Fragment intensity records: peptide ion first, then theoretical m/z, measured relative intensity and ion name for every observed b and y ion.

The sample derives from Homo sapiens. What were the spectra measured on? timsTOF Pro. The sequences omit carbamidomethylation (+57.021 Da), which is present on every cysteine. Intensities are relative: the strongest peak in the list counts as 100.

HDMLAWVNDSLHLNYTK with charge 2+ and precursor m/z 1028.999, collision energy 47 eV
mz 1560.781 intens 46 [y13]
mz 1532.731 intens 24 [b13]
mz 1489.743 intens 13 [y12]
mz 1303.664 intens 5 [y11]
mz 1204.596 intens 54 [y10]
mz 1169.504 intens 25 [b10]
mz 1090.553 intens 15 [y9]
mz 1082.472 intens 34 [b9]
mz 967.445 intens 46 [b8]
mz 888.494 intens 26 [y7]
mz 853.403 intens 41 [b7]
mz 775.410 intens 34 [y6]
mz 754.334 intens 46 [b6]
mz 568.255 intens 100 [b5]
mz 525.267 intens 37 [y4]
mz 497.218 intens 67 [b4]
mz 411.224 intens 57 [y3]
mz 384.134 intens 39 [b3]
mz 248.160 intens 72 [y2]

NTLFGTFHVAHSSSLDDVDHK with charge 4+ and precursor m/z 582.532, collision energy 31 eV
mz 1239.560 intens 37 [y11]
mz 1102.501 intens 30 [y10]
mz 1015.469 intens 35 [y9]
mz 999.969 intens 46 [y18++]
mz 928.437 intens 27 [y8]
mz 926.435 intens 25 [y17++]
mz 915.426 intens 31 [b17++]
mz 847.400 intens 57 [y15++]
mz 841.405 intens 24 [y7]
mz 773.866 intens 54 [y14++]
mz 728.321 intens 28 [y6]
mz 705.336 intens 86 [y13++]
mz 700.341 intens 35 [b13++]
mz 613.309 intens 53 [b11++]
mz 613.294 intens 85 [y5]
mz 508.238 intens 46 [y9++]
mz 498.267 intens 53 [y4]
mz 476.250 intens 32 [b4]
mz 464.722 intens 52 [y8++]
mz 399.199 intens 100 [y3]
mz 329.182 intens 71 [b3]
mz 284.172 intens 67 [y2]

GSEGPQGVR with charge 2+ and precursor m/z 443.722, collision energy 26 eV
mz 829.416 intens 4 [y8]
mz 742.384 intens 49 [y7]
mz 613.342 intens 100 [y6]
mz 613.258 intens 3 [b7]
mz 556.320 intens 75 [y5]
mz 556.236 intens 1 [b6]
mz 459.267 intens 22 [y4]
mz 331.209 intens 15 [y3]
mz 331.125 intens 4 [b4]
mz 274.187 intens 5 [y2]
mz 274.103 intens 4 [b3]

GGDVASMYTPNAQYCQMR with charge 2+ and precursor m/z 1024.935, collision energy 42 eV
mz 1431.614 intens 50 [y11]
mz 1268.551 intens 9 [y10]
mz 1167.503 intens 81 [y9]
mz 1070.451 intens 34 [y8]
mz 956.408 intens 41 [y7]
mz 885.371 intens 100 [y6]
mz 882.366 intens 76 [b9]
mz 781.319 intens 8 [b8]
mz 757.312 intens 64 [y5]
mz 594.249 intens 45 [y4]
mz 400.183 intens 76 [b5]

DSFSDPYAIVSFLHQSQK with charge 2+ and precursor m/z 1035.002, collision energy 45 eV
mz 1257.695 intens 57 [y11]
mz 1186.658 intens 57 [y10]
mz 1095.499 intens 41 [b10]
mz 1073.574 intens 100 [y9]
mz 996.431 intens 46 [b9]
mz 974.505 intens 45 [y8]
mz 887.473 intens 72 [y7]
mz 883.347 intens 40 [b8]
mz 812.310 intens 14 [b7]
mz 740.405 intens 56 [y6]
mz 627.321 intens 40 [y5]
mz 552.194 intens 21 [b5]
mz 362.203 intens 45 [y3]

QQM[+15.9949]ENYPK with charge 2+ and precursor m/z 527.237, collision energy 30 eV
mz 925.408 intens 72 [y7]
mz 797.350 intens 100 [y6]
mz 650.314 intens 67 [y5]
mz 521.272 intens 78 [y4]
mz 407.229 intens 91 [y3]

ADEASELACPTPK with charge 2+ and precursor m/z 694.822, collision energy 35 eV
mz 1202.572 intens 21 [y11]
mz 1073.530 intens 67 [y10]
mz 1002.492 intens 73 [y9]
mz 947.378 intens 29 [b9]
mz 915.460 intens 26 [y8]
mz 787.347 intens 40 [b8]
mz 786.418 intens 67 [y7]
mz 716.310 intens 35 [b7]
mz 673.334 intens 100 [y6]
mz 603.226 intens 54 [b6]
mz 602.297 intens 43 [y5]
mz 474.183 intens 34 [b5]
mz 442.266 intens 40 [y4]
mz 387.151 intens 42 [b4]
mz 316.114 intens 51 [b3]
mz 244.166 intens 79 [y2]

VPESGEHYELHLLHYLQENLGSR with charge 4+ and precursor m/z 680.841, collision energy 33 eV
mz 1329.691 intens 40 [y11]
mz 1216.607 intens 41 [y10]
mz 1141.516 intens 67 [b10]
mz 1079.548 intens 6 [y9]
mz 1061.545 intens 56 [y17++]
mz 993.016 intens 72 [y16++]
mz 959.478 intens 100 [b16++]
mz 916.485 intens 30 [y8]
mz 803.401 intens 86 [y7]
mz 790.421 intens 60 [y13++]
mz 736.326 intens 55 [b7]
mz 675.342 intens 6 [y6]
mz 608.807 intens 77 [y10++]
mz 546.299 intens 17 [y5]
mz 432.257 intens 54 [y4]
mz 402.204 intens 16 [y7++]

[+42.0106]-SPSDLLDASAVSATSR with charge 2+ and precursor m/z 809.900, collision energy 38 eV
mz 1190.638 intens 41 [y12]
mz 1077.553 intens 57 [y11]
mz 849.442 intens 59 [y9]
mz 620.336 intens 55 [y6]
mz 542.246 intens 52 [b5]
mz 429.162 intens 77 [b4]
mz 314.135 intens 100 [b3]
mz 262.151 intens 46 [y2]

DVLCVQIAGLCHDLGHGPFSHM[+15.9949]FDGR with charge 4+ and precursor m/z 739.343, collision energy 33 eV
mz 1166.505 intens 56 [y10]
mz 1063.968 intens 59 [y19++]
mz 1028.449 intens 64 [y18++]
mz 943.396 intens 100 [y16++]
mz 923.440 intens 62 [b17++]
mz 778.330 intens 93 [y6]
mz 680.796 intens 56 [y12++]
mz 583.756 intens 75 [y10++]
mz 488.217 intens 65 [b4]

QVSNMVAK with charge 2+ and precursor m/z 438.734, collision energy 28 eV
mz 748.402 intens 23 [y7]
mz 649.334 intens 100 [y6]
mz 562.302 intens 74 [y5]
mz 448.259 intens 48 [y4]
mz 429.209 intens 86 [b4]